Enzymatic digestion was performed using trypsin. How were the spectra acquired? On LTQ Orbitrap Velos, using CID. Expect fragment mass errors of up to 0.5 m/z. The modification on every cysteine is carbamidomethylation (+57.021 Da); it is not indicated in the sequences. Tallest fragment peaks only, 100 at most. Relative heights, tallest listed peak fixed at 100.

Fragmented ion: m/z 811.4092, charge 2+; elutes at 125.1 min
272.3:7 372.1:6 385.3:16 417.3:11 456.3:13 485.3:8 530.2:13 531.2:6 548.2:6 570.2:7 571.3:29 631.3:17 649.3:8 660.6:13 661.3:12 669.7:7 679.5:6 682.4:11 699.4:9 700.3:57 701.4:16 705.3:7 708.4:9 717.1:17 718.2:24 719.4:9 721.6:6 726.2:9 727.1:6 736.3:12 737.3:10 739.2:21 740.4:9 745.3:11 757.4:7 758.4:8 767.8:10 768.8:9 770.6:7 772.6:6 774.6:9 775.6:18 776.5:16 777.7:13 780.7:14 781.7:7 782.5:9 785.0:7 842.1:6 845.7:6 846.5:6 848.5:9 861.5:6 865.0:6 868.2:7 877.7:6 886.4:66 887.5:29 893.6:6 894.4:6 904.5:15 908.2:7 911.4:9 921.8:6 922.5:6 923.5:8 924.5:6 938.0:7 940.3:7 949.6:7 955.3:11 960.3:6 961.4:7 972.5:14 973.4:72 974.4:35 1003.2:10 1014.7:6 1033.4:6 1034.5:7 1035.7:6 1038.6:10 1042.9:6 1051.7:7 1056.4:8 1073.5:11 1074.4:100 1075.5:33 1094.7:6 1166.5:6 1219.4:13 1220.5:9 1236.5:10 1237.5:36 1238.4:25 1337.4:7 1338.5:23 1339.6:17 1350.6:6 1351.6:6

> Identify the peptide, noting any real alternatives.
GLLTYTSWEDALSR[Label:13C(6)15N(4)] (prob. 99%)

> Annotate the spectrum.
y4 456.3
y5 571.3
y6 700.3
y7 886.4
y8 973.4
y9 1074.4
y10 1237.5
y11 1338.5
b5 548.2
b6 649.3
b7 736.3
b8 922.5
b10 1166.5
b12 1350.6
b5-H2O 530.2
b6-H2O 631.3
b8-H2O 904.5
b9-H2O 1033.4
y3 or b4 385.3
y6 isotope 701.4
y7 isotope 887.5
y8 isotope 974.4
y9 isotope 1075.5
y10 isotope 1238.4
y11 isotope 1339.6

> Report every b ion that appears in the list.
b5, b6, b7, b8, b10 and b12.

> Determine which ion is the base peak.
Peak at m/z 1074.4, assigned y9: the last 9 residues (TSWEDALSR), charge 1+.